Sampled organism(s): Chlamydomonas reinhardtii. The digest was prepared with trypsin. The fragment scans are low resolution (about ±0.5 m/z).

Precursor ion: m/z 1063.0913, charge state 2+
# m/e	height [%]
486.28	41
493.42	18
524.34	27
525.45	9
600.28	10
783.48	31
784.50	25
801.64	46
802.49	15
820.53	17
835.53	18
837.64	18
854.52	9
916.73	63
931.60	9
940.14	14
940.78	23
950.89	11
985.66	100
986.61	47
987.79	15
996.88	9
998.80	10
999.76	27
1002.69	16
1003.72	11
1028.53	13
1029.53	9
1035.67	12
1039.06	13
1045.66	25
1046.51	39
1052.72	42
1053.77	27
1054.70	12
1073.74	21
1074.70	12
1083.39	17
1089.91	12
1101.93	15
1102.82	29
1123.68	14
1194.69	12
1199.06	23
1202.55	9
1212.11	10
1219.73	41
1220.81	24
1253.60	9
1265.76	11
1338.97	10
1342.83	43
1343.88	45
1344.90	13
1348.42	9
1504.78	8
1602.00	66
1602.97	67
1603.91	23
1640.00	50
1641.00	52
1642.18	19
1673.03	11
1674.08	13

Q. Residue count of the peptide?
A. Number of residues: 23.

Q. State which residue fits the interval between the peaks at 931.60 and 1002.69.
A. It works out to 71.09, which fits alanine (A) (residue mass 71.04).

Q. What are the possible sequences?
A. KPGAVAPPAAAAAPTAPSLPQNK (0.99)

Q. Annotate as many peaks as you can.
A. {"y4": 486.28, "y7": 783.48, "y8": 854.52, "y10": 1052.72, "y11": 1123.68, "y12": 1194.69, "y13": 1265.76, "y16": 1504.78, "y17": 1602.00, "y17++": 801.64, "y18": 1673.03, "y21++": 950.89, "b6": 524.34, "b11": 931.60, "b12": 1002.69, "b13": 1073.74, "b16": 1342.83, "b19": 1640.00, "b19++": 820.53, "y10-NH3": 1035.67, "b12-NH3": 985.66, "a13": 1045.66, "b6 isotope": 525.45, "b12-NH3 isotope": 986.61, "b12 isotope": 1003.72, "y10 isotope": 1053.77, "b13 isotope": 1074.70, "b16 isotope": 1343.88, "y17 isotope": 1602.97, "b19 isotope": 1641.00, "y18 isotope": 1674.08}

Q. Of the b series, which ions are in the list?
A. b6, b11, b12, b13, b16 and b19.

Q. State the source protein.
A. Tr-type G domain-containing protein (CHLRE_13g565750v5, A0A2K3CZ89), residues 137 to 159.

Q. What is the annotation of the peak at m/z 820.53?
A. The m/z 820.53 peak is b19++, meaning the first 19 residues (KPGAVAPPAAAAAPTAPSL), charge 2+.